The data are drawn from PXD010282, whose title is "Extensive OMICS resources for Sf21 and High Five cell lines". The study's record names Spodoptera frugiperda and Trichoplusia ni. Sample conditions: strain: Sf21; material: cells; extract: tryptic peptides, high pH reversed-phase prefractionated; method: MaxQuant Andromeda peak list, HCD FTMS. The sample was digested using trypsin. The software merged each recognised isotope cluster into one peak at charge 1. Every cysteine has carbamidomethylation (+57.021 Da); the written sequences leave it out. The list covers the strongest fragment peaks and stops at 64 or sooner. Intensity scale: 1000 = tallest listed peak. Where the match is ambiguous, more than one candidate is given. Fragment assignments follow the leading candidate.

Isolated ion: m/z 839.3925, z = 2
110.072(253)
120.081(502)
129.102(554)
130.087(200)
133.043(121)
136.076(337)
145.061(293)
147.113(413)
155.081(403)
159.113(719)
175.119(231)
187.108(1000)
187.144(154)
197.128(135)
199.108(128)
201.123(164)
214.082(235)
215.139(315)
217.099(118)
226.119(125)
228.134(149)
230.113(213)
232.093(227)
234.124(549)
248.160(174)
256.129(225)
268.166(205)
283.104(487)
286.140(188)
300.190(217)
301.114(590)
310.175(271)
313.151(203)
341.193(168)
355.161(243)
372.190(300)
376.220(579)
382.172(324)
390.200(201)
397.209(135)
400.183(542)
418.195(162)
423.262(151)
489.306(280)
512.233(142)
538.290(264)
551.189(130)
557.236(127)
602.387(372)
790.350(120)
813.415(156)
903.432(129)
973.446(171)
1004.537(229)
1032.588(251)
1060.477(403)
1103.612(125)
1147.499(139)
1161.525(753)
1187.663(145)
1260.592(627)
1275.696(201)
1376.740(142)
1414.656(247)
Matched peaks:
ion	m/z
y1	147.113
y2	310.175
y3	423.262
y4	538.290
y6	813.415
y7	973.446
y8	1060.477
y9	1161.525
y10	1260.592
b2	145.061
b3	232.093
b5	418.195
y1-H2O	129.102
y1-NH3	130.087
b3-H2O	214.082
b4-H2O	301.114
b5-H2O	400.183
a5	390.200
int VVT	300.190
int CFQD	551.189
imm F	120.081
imm C(cam)	133.043
imm Y	136.076
Match: SGSSVVTSCFQDLYK, 99%
Mods: only the fixed ones
Chemical formula: C72H112N18O26S
Theoretical neutral mass: 1676.7716 Da
Explained intensity: 42%
Cleavages seen: 11 of 14
Measured neutral mass: 1676.770 Da
Order not shown by the fragments: S1-G2, S4-V5, F10-Q11